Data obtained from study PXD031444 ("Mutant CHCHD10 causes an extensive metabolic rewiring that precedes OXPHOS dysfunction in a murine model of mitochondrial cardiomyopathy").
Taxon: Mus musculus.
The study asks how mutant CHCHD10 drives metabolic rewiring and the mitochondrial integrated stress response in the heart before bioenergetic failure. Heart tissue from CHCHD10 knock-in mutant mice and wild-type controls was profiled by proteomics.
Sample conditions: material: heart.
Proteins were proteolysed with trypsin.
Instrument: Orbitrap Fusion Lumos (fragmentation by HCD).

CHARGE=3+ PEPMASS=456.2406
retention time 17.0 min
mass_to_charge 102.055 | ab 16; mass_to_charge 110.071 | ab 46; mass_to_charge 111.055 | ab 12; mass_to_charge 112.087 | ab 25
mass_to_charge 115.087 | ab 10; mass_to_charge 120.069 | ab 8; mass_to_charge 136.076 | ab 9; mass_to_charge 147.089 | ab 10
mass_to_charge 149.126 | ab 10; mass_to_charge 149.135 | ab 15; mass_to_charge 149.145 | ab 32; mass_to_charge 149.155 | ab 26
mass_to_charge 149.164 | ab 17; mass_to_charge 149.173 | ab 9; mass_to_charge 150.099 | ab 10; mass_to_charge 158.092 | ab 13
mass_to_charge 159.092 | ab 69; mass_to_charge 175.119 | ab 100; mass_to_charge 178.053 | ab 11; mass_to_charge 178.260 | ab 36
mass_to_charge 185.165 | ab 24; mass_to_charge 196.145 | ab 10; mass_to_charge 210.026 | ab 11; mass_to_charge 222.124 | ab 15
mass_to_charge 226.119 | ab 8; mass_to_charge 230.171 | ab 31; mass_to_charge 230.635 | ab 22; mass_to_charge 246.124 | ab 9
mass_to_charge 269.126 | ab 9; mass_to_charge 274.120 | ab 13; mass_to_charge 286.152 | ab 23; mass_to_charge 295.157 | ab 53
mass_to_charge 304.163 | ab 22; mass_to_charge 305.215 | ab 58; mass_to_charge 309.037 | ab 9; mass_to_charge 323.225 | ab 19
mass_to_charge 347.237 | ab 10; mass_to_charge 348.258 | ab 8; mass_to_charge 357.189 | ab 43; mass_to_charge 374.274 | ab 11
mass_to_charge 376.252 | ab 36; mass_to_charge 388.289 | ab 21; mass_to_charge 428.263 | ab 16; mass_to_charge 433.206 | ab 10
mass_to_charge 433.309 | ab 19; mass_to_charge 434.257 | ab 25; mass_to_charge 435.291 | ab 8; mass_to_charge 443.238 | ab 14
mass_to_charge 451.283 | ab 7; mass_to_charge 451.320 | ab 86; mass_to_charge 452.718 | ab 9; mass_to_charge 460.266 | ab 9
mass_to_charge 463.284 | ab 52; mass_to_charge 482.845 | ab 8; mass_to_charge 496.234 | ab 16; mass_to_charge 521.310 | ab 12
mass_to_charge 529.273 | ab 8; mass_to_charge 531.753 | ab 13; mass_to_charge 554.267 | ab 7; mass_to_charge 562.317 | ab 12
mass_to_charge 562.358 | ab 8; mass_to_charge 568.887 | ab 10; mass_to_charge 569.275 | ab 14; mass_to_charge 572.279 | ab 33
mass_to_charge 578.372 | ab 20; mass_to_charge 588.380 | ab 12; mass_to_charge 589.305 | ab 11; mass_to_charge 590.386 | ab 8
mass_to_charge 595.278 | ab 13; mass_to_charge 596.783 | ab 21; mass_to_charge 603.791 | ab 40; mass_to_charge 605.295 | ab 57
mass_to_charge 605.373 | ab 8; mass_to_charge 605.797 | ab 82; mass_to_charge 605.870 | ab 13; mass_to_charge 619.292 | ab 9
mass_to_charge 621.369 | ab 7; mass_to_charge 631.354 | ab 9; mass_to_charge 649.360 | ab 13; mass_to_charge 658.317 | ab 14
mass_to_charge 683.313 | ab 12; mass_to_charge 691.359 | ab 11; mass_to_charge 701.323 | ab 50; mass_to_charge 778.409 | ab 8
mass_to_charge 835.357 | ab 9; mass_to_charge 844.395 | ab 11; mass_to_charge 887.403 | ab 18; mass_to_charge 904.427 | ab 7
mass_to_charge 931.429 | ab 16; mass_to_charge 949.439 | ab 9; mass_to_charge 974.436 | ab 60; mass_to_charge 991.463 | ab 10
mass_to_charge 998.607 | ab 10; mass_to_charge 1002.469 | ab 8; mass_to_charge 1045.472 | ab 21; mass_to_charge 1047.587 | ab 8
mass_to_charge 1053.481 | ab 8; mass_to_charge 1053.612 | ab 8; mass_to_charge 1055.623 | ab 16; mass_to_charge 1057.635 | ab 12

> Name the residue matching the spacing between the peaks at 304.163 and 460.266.
Gap of 156.103 observed, consistent with residue mass 156.101 for arginine (R).

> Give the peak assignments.
mz,ion
102.055,immonium E
112.087,immonium R-17
158.092,y1-17
159.092,immonium W
175.119,y1
222.124,y3-17^2
230.635,y3^2
286.152,y2-18
295.157,y4^2
304.163,y2
305.215,tag ion
348.258,a1
376.252,b1
435.291,a2
443.238,y3-17
452.718,y6^2
460.266,y3
463.284,b2
496.234,y7^2
572.279,y4-17
589.305,y4
621.369,a3
631.354,b3-18
649.360,b3
701.323,y5-17
778.409,b4
887.403,y6-17
904.427,y6
974.436,y7-17
991.463,y7

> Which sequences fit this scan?
[TMTpro]-ASWEERER
Match confidence: 0.99

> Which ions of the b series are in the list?
b1, b2, b3 and b4.